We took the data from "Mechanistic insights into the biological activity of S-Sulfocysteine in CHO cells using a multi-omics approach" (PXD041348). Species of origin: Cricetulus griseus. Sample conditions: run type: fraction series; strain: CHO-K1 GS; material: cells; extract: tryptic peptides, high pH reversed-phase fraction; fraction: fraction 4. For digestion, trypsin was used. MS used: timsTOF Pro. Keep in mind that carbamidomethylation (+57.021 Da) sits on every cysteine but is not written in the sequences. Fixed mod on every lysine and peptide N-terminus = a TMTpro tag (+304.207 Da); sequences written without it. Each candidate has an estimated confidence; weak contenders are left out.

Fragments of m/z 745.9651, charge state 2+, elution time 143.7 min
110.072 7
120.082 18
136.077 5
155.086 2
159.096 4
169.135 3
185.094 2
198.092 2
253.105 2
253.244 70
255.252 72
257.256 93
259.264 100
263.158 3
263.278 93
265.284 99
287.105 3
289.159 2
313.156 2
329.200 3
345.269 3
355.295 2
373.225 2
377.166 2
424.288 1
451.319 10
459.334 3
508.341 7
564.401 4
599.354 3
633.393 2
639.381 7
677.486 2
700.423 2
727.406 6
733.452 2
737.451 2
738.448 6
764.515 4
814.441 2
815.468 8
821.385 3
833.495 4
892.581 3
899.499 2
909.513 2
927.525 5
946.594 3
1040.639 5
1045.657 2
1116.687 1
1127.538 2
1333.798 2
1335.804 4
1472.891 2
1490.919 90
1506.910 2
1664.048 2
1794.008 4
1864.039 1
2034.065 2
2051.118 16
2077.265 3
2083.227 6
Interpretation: FFQSLLK
Match confidence: 0.90
Modified residues: only the fixed ones
Elemental formula: C60[13C]14H117N11[15N]4O16
Calculated monoisotopic mass: 1489.9154 Da
Mass error: +0.2 ppm
Bond coverage: 5 of 6
Residues the ladder does not order: F1-F2
Labelled peaks:
110.072 7 n/a
120.082 18 immonium F
136.077 5 n/a
155.086 2 n/a
159.096 4 n/a
169.135 3 n/a
185.094 2 n/a
198.092 2 n/a
253.105 2 n/a
253.244 70 n/a
255.252 72 n/a
257.256 93 n/a
259.264 100 n/a
263.158 3 n/a
263.278 93 n/a
265.284 99 n/a
287.105 3 n/a
289.159 2 n/a
313.156 2 n/a
329.200 3 n/a
345.269 3 n/a
355.295 2 n/a
373.225 2 n/a
377.166 2 n/a
424.288 1 a1
451.319 10 y1
459.334 3 n/a
508.341 7 n/a
564.401 4 y2
599.354 3 b2
633.393 2 n/a
639.381 7 n/a
677.486 2 y3
700.423 2 n/a
727.406 6 b3
733.452 2 n/a
737.451 2 p-NH3++
738.448 6 n/a
764.515 4 y4
814.441 2 b4
815.468 8 n/a
821.385 3 n/a
833.495 4 n/a
892.581 3 y5
899.499 2 n/a
909.513 2 b5-H2O
927.525 5 b5
946.594 3 n/a
1040.639 5 n/a
1045.657 2 n/a
1116.687 1 n/a
1127.538 2 n/a
1333.798 2 n/a
1335.804 4 n/a
1472.891 2 n/a
1490.919 90 p
1506.910 2 n/a
1664.048 2 n/a
1794.008 4 n/a
1864.039 1 n/a
2034.065 2 n/a
2051.118 16 n/a
2077.265 3 n/a
2083.227 6 n/a
Further peaks fit a co-eluting peptide: NITLSLVANPSHLEAADPVVMGK/4 at m/z 746.92, with y2 508.341, y3 639.381, y4 738.448, b7 1045.657, b8 1116.687, b14 1794.008, b17 2051.118